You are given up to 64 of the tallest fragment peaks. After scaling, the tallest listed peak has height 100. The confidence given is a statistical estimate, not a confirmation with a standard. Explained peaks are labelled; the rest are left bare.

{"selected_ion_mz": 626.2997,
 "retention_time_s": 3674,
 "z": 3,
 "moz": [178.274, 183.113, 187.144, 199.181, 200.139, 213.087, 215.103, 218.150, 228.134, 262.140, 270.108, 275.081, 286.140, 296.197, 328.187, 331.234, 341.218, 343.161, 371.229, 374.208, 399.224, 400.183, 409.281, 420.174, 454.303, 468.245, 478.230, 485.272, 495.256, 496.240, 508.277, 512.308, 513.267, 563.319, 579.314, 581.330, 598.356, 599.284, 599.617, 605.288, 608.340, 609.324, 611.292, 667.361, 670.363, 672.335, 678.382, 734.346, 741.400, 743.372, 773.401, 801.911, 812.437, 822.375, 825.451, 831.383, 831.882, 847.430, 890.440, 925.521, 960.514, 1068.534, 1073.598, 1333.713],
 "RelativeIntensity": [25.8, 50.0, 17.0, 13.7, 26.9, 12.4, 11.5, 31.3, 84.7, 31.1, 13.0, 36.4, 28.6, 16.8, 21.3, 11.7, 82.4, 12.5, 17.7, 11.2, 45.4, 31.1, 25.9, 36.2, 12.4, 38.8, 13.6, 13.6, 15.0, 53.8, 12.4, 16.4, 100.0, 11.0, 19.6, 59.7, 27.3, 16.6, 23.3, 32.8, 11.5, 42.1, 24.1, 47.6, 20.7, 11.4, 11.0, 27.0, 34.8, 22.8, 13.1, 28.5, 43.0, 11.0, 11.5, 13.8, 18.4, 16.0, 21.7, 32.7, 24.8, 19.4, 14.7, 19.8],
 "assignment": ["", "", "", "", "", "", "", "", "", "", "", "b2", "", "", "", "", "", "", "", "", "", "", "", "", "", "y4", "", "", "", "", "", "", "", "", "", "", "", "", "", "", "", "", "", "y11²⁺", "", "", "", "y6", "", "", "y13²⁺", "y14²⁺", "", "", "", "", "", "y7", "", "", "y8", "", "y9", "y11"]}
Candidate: NC[Carbamidomethyl]GPDPYIIIHESSKF (confident)
Molecular formula: C84H125N21O26S | Precursor mass error: -2.8 ppm | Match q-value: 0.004 | Organism: Saccharomyces cerevisiae | Order taken from the database: N1-C2, P4-D5, P6-Y7, H11-E12, S13-F16

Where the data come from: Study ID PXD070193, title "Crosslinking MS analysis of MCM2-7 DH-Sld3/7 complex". Source organism: Saccharomyces cerevisiae. Recorded for this sample: run type: fraction series; material: purified MCM2-7 double hexamer-Sld3/Sld7 protein complex; treatment: BS3 crosslinking; dose: 5 mM BS3; extract: tryptic peptides, size exclusion enriched crosslinked peptides; fraction: SEC fraction 10. Digest: trypsin. Measurements were performed with Orbitrap Fusion Lumos as the instrument.